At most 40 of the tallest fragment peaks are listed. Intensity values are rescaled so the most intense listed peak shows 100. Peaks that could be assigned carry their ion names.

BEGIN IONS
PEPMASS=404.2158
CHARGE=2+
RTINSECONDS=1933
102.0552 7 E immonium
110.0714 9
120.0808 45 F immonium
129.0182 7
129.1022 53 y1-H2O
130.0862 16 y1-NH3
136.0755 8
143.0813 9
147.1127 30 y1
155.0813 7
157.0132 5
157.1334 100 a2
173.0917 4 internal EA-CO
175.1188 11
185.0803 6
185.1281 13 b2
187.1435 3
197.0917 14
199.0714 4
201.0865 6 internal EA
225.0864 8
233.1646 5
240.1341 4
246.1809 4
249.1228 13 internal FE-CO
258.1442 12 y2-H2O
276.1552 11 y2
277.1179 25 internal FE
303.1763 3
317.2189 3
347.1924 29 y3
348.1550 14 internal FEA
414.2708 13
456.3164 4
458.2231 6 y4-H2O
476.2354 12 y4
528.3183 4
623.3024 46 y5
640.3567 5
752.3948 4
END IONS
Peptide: AIFEAEK, 0.99
Mods: none
Chemical formula: C37H58N8O12
Monoisotopic mass: 806.4174 Da
Precursor error: -0.5 ppm
Matched intensity: 76%
Cleavages seen: 5 of 6
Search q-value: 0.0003
Residues the ladder does not order: A1-I2

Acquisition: The sample analysed here came from Drosophila melanogaster. Protein digestion was performed with trypsin. Mass spectrometer Q Exactive, fragmentation HCD.